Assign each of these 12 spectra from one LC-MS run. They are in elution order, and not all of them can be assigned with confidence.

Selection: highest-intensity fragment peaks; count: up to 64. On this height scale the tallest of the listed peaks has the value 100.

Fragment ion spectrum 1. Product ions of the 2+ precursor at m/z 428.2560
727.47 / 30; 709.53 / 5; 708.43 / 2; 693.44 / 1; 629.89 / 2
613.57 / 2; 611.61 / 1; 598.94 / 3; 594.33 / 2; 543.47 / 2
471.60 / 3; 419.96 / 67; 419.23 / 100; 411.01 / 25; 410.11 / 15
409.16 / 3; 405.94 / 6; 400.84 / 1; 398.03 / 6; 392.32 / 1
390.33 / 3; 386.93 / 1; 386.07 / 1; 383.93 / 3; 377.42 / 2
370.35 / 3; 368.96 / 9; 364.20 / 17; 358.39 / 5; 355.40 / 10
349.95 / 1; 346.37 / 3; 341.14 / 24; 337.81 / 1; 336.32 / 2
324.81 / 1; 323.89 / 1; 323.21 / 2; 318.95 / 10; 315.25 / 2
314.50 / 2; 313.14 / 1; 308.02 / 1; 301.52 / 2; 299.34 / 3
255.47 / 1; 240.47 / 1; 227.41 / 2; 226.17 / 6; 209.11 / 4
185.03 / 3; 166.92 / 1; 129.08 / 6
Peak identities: 129.08 y1-H2O, 209.11 b2-NH3, 364.20 y6++, 419.23 precursor-H2O++, 727.47 y6
Top hit: KPERTPK
ID confidence: 25%
Next best: something unlisted (75%)
Neutral mass: 854.497 Da

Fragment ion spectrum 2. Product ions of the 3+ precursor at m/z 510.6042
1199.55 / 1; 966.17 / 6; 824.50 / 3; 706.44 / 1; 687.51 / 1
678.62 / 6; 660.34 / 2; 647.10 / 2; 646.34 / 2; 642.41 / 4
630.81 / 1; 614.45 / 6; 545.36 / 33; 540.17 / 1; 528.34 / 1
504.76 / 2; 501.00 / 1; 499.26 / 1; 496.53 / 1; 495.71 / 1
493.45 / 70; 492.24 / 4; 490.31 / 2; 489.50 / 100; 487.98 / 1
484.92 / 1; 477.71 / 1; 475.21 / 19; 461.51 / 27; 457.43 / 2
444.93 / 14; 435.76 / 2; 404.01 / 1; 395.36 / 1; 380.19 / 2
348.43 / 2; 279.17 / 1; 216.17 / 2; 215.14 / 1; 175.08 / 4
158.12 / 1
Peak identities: nothing assigned
Top hit: none found
Neutral mass: 1528.791 Da

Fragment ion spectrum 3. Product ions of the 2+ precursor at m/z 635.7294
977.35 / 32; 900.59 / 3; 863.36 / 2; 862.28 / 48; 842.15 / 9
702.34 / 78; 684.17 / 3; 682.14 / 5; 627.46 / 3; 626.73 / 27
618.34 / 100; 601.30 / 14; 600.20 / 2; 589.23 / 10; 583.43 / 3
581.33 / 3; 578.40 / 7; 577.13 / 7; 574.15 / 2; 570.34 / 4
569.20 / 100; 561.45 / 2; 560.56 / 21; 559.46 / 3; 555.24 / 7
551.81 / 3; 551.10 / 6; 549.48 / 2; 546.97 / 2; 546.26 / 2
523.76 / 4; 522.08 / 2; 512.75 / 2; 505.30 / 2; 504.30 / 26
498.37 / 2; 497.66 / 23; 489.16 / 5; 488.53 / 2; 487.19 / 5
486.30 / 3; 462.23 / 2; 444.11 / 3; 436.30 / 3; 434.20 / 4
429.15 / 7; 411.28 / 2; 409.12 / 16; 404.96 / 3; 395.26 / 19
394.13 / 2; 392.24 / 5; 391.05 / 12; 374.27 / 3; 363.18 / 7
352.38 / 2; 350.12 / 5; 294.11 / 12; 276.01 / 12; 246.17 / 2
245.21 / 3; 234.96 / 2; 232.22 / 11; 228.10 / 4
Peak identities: 276.01 y2-H2O, 294.11 y2, 391.05 y3-H2O, 409.12 y3, 411.28 b4-H2O, 429.15 b4, 551.10 y4-H2O, 569.20 y4, 570.34 y4 M+1, 589.23 b5, 626.73 precursor-H2O++, 682.14 y5, 702.34 b6, 842.15 y6, 862.28 b7, 863.36 b7 M+1, 977.35 b8
Top hit: KGNEC[Carbamidomethyl]IC[Carbamidomethyl]DC[Carbamidomethyl]D
ID confidence: 99%
Share of listed intensity explained: 53% | Neutral mass: 1269.444 Da

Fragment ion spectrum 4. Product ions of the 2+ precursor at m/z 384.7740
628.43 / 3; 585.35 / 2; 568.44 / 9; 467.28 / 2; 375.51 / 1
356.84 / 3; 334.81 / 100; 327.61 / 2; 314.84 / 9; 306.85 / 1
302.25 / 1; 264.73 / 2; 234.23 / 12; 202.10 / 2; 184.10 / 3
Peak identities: nothing assigned
Top hit: unassigned
Neutral mass: 767.533 Da

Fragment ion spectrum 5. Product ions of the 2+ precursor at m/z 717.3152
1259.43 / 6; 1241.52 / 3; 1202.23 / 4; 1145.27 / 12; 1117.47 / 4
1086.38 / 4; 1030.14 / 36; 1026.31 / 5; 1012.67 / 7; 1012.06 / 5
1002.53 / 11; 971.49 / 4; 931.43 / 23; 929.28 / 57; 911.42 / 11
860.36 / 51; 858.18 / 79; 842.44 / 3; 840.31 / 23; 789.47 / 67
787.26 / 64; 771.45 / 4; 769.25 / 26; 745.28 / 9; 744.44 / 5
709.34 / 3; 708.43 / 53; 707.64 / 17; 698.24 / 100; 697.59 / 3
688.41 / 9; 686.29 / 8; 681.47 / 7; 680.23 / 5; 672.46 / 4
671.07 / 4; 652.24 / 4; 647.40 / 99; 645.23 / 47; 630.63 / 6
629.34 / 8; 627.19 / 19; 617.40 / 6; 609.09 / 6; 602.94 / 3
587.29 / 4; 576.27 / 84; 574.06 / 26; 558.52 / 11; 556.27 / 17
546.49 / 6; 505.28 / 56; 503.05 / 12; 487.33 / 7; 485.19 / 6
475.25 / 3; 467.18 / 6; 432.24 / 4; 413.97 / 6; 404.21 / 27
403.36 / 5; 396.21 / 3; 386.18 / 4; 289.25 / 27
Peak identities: 289.25 y3, 404.21 y4 or b5, 587.29 y6-NH3, 602.94 y14++, 688.41 b9, 708.43 precursor-H2O++, 931.43 a12, 1030.14 y12 or b13, 1145.27 b14, 1202.23 b15, 1241.52 b16-H2O, 1259.43 b16
Top hit: GGDSSAAAAAAEADGGR
ID confidence: 80%
Next best: SEGSDAAAAAGAADGGR (5%)
The fragments do not clearly separate these candidates.
Neutral mass: 1432.616 Da

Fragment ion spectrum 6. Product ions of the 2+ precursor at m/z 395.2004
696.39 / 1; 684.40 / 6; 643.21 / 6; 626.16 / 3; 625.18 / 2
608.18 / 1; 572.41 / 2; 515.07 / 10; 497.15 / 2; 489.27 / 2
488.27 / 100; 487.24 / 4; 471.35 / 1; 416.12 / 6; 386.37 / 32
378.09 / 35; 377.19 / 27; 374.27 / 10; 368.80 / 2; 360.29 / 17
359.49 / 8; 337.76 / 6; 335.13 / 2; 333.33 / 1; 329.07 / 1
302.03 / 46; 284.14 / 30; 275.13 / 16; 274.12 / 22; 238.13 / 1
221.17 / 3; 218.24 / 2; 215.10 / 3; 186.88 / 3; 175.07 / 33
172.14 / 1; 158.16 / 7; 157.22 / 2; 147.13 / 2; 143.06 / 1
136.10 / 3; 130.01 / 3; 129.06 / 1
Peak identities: 130.01 y1-NH3, 147.13 y1, 218.24 y2, 274.12 a2, 275.13 y3, 284.14 b2-H2O, 302.03 b2, 337.76 y6++, 374.27 y4, 386.37 precursor-H2O++, 416.12 b3, 487.24 a4, 488.27 y5, 489.27 y5 M+1, 515.07 b4, 626.16 b6-NH3, 643.21 b6
Top hit: DWNVGAK
ID confidence: 90%
Share of listed intensity explained: 64% | Neutral mass: 788.386 Da

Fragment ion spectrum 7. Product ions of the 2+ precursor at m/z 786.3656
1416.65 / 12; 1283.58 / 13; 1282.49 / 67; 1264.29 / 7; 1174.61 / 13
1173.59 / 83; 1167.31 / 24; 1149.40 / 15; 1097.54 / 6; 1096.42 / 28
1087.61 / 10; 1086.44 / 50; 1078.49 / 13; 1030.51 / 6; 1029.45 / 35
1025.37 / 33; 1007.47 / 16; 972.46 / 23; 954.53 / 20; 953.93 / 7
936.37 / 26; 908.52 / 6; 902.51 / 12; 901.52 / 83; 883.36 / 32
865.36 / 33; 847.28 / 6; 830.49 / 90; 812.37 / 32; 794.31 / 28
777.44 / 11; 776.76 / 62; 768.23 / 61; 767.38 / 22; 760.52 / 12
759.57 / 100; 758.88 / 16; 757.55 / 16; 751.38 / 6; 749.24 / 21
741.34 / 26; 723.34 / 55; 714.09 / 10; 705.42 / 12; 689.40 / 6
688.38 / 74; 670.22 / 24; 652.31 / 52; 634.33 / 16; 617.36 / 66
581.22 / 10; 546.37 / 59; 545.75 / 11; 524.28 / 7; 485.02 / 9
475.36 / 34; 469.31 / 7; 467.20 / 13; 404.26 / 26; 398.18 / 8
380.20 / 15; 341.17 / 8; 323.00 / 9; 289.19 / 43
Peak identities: nothing assigned
Top hit: no reliable match
Neutral mass: 1570.717 Da

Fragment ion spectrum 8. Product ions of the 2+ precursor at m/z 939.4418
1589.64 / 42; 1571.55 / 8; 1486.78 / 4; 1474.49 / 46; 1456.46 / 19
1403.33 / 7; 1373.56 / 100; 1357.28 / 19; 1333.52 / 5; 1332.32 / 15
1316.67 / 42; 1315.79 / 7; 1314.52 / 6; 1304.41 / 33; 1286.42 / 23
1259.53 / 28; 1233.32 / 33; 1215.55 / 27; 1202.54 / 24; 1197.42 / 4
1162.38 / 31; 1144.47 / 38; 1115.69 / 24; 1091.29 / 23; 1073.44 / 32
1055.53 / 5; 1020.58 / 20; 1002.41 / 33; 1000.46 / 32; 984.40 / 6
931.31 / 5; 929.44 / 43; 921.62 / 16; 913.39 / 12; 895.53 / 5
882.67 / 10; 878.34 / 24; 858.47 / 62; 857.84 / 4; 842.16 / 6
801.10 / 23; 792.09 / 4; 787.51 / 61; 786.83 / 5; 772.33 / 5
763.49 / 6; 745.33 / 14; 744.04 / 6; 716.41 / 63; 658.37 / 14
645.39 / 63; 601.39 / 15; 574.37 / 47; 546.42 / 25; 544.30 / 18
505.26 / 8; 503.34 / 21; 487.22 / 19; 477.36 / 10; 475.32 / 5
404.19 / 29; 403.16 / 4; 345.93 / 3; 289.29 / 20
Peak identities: 289.29 y3, 404.19 y4, 475.32 y5, 477.36 a6, 487.22 b6-H2O, 505.26 b6, 544.30 b7-H2O, 546.42 y6, 744.04 y17++, 763.49 y18-H2O++, 772.33 y18++, 792.09 y19-H2O++, 801.10 y19++, 882.67 y20++, 1314.52 b16-H2O, 1316.67 y15, 1373.56 y16, 1456.46 b18-H2O, 1474.49 b18, 1486.78 y17, 1571.55 b19-H2O, 1589.64 b19
Top hit: GGYGGLGRGSDAAAAAAADGGR
ID confidence: 90%
Share of listed intensity explained: 32% | Neutral mass: 1876.869 Da

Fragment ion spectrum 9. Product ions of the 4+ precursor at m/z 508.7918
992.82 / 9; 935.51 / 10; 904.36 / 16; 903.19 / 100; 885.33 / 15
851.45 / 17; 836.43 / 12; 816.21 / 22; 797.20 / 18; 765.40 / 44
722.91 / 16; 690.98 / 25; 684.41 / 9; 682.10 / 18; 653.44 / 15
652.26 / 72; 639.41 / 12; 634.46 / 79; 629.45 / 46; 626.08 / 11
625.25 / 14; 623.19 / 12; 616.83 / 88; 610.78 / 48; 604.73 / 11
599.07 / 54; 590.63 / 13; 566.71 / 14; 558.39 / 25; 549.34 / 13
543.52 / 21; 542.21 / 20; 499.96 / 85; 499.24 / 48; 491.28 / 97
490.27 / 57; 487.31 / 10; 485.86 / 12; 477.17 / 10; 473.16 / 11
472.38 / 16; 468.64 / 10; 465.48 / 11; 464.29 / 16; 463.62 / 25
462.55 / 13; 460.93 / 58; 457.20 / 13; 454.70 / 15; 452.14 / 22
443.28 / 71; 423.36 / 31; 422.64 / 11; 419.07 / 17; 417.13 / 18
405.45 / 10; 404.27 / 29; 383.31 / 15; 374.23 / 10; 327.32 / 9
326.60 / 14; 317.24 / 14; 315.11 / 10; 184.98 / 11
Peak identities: 184.98 b2, 317.24 y3, 383.31 y7++, 404.27 y4, 405.45 y4 M+1, 464.29 b10++, 487.31 y5-H2O, 549.34 b12++, 558.39 b6, 599.07 b13++, 610.78 y12++, 616.83 y19+++, 634.46 b14++, 652.26 y6, 653.44 y6 M+1, 690.98 b15++, 765.40 y7, 836.43 y8, 935.51 y9
Top hit: AISASKPSANVAVAIFTSGLK
ID confidence: 99%
Share of listed intensity explained: 35% | Neutral mass: 2031.138 Da

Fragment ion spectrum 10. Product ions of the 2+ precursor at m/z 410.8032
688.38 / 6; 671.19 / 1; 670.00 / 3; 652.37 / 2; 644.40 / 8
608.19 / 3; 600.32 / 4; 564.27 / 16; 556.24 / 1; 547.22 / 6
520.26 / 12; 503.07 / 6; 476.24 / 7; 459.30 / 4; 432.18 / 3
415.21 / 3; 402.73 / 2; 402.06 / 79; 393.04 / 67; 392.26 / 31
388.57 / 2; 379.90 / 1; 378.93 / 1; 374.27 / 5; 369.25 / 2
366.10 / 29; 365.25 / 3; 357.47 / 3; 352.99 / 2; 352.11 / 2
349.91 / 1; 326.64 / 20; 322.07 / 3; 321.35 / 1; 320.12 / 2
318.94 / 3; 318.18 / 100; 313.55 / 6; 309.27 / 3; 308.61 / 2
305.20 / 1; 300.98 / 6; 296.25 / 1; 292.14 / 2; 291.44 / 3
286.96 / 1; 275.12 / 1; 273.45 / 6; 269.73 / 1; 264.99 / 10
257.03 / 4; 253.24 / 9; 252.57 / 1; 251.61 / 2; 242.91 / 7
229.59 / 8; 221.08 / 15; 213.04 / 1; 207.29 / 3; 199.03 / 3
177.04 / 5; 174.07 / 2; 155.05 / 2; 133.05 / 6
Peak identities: nothing assigned
Top hit: no reliable match
Neutral mass: 819.592 Da

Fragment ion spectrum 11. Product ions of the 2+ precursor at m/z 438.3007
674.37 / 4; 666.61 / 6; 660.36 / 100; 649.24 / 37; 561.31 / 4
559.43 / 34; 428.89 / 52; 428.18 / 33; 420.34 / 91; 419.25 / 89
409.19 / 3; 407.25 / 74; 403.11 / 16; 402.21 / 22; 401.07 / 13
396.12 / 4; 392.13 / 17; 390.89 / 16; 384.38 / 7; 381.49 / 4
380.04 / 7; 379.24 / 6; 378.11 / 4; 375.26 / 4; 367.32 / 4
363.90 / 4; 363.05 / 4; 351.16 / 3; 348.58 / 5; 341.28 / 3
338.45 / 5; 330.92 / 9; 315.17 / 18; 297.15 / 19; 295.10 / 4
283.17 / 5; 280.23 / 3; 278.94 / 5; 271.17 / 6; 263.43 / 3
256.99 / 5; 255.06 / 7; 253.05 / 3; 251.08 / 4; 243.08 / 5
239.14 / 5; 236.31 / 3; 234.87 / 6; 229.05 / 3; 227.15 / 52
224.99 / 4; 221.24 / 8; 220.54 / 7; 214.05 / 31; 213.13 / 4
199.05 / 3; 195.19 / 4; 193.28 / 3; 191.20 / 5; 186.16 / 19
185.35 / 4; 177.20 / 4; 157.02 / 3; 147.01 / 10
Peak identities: nothing assigned
Top hit: not identified
Neutral mass: 874.587 Da

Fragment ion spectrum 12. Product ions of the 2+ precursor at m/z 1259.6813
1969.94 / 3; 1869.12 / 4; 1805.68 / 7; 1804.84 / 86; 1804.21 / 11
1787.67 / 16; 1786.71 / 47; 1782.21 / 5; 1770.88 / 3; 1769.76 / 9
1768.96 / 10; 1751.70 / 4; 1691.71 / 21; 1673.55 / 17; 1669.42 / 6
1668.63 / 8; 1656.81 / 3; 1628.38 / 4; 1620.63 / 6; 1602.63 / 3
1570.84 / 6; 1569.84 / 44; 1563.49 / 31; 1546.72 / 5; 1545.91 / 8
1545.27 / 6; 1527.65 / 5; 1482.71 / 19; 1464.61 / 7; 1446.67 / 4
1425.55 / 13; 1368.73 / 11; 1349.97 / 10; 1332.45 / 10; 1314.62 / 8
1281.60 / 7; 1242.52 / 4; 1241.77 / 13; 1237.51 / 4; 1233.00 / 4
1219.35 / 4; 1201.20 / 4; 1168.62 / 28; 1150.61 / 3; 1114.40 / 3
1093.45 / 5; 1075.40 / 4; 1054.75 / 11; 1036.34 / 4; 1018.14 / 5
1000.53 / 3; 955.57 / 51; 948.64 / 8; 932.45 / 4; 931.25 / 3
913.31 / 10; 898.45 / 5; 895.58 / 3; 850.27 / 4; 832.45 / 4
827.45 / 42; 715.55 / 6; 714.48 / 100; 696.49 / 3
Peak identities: 696.49 y6-H2O, 714.48 y6, 715.55 y6 M+1, 827.45 y7, 832.45 b8-H2O, 850.27 b8, 898.45 y8, 931.25 b9-H2O, 932.45 b9-NH3, 955.57 y9, 1054.75 y10, 1075.40 b11-H2O, 1093.45 b11, 1168.62 y11, 1237.51 b13, 1281.60 y12, 1332.45 b14-H2O, 1368.73 y13, 1425.55 y14, 1446.67 b15-H2O, 1464.61 b15, 1482.71 y15, 1545.91 b16-H2O, 1563.49 b16, 1569.84 y16, 1570.84 y16 M+1, 1602.63 b17-H2O, 1620.63 b17, 1668.63 y17, 1691.71 b18, 1804.84 b19, 1805.68 b19 M+1, 1869.12 y19, 1969.94 y20
Top hit: VNSFTTSLVSGGSLNVGALPEIISR
ID confidence: 99%
Share of listed intensity explained: 71% | Neutral mass: 2517.348 Da

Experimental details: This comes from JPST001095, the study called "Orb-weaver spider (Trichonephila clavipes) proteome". Sample source (organism): Trichonephila clavipes. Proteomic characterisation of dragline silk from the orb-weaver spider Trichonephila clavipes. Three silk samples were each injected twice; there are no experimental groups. Conditions of this sample: material: dragline silk. The digesting enzyme was trypsin. Instrument | LTQ Orbitrap. Fragment masses are of low resolution, good to about 0.5 m/z.